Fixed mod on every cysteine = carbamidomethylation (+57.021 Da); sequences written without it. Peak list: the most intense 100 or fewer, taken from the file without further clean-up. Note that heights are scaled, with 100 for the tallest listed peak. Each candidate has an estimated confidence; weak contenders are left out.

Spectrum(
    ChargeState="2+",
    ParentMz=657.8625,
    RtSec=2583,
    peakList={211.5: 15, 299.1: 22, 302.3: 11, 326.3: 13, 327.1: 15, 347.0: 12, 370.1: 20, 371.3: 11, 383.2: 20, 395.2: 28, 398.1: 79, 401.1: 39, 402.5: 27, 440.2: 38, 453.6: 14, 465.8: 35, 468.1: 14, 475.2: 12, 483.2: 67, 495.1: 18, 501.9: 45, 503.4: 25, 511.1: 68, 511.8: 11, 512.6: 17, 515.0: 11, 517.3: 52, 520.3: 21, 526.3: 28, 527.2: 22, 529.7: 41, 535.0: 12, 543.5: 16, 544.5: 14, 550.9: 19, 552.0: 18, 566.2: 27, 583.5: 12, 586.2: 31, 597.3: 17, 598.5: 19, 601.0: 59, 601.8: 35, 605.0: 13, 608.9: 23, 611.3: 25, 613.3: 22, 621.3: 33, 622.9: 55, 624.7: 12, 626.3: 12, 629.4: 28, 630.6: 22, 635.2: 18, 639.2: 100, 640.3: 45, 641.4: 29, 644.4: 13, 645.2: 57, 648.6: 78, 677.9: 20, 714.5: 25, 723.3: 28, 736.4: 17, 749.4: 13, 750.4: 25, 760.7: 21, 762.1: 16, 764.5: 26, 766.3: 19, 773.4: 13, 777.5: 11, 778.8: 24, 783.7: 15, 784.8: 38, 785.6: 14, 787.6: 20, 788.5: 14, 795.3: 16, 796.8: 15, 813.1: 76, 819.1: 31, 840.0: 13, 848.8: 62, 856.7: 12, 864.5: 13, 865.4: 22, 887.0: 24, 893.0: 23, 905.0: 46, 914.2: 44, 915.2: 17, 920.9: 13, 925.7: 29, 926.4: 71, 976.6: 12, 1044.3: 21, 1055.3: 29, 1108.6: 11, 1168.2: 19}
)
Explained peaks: 501.9 y4, 914.2 y8, 401.1 b4, 813.1 b8, 926.4 b9, 1055.3 b10, 601.0 b6 or y5, 648.6 prec-H2O^2+, 915.2 y8 iso1
Top candidate: GDEVEAIVLEIK (confident)
Modifications: none
Molecular formula: C58H99N13O21
Calculated monoisotopic mass: 1313.7078 Da
Matched intensity: 17%
Cleavages seen: 4 of 11
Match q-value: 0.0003
Protein: 30S ribosomal protein S1 (Amuc_0247, B2UME1)
Protein's organism: Akkermansia muciniphila
Neutral mass: 1313.710 Da
Order not shown by the fragments: G1-V4, E5-V8, I11-K12

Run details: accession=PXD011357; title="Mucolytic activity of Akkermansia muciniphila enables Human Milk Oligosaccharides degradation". Sample origin: Akkermansia muciniphila ATCC BAA-835. The study asks whether Akkermansia muciniphila can grow on human milk and degrade human milk oligosaccharides using its mucin-degrading enzymes. Label-free proteomics compared cells grown in basal medium with purified mucin (15 h) against cells grown with 10% human milk (48 h), with 4 biological replicates each and each gel lane cut into three slices. Conditions of this sample: strain: Muc T (ATCC BAA-835); material: cells; genotype: wild type; medium: basal medium with 0.5% purified mucin; time: 15 h. Proteins were proteolysed with trypsin. Fragment spectra were generated by CID and measured on LTQ Orbitrap. Fragments were measured at unit resolution, so match them within 0.5 m/z.